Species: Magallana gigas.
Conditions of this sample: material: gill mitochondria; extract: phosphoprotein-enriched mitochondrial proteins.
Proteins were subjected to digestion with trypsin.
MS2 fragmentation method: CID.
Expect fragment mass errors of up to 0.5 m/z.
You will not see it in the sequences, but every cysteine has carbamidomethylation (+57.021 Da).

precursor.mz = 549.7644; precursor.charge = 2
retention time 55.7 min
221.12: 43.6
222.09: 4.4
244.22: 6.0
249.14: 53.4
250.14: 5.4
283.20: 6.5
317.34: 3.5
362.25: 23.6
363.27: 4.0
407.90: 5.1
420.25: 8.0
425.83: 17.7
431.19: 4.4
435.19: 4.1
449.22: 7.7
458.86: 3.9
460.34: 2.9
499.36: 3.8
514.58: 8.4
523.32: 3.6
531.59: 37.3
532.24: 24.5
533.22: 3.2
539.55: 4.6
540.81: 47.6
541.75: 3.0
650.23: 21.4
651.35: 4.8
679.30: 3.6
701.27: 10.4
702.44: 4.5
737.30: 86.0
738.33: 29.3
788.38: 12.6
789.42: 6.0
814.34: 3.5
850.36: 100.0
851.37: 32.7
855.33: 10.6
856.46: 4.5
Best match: TFISTENMR (confidence 0.99)
PTMs: none; Monoisotopic mass: 1097.5175 Da; Backbone bonds with an ion: 5 of 8; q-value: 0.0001; Observed mass: 1097.514 Da; Residues the ladder does not order: T5-E6, N7-R9
Ion assignments:
221.12: 43.6 "a2"
222.09: 4.4 "n/a"
244.22: 6.0 "n/a"
249.14: 53.4 "b2"
250.14: 5.4 "n/a"
283.20: 6.5 "n/a"
317.34: 3.5 "n/a"
362.25: 23.6 "b3"
363.27: 4.0 "b3 13C"
407.90: 5.1 "n/a"
420.25: 8.0 "y3"
425.83: 17.7 "y7 2+"
431.19: 4.4 "b4-H2O"
435.19: 4.1 "n/a"
449.22: 7.7 "b4"
458.86: 3.9 "n/a"
460.34: 2.9 "n/a"
499.36: 3.8 "y8 2+"
514.58: 8.4 "n/a"
523.32: 3.6 "n/a"
531.59: 37.3 "n/a"
532.24: 24.5 "b5-H2O or y4-NH3"
533.22: 3.2 "n/a"
539.55: 4.6 "n/a"
540.81: 47.6 "p-H2O 2+"
541.75: 3.0 "n/a"
650.23: 21.4 "y5"
651.35: 4.8 "n/a"
679.30: 3.6 "b6"
701.27: 10.4 "n/a"
702.44: 4.5 "n/a"
737.30: 86.0 "y6"
738.33: 29.3 "y6 13C"
788.38: 12.6 "n/a"
789.42: 6.0 "n/a"
814.34: 3.5 "n/a"
850.36: 100.0 "y7"
851.37: 32.7 "y7 13C"
855.33: 10.6 "n/a"
856.46: 4.5 "n/a"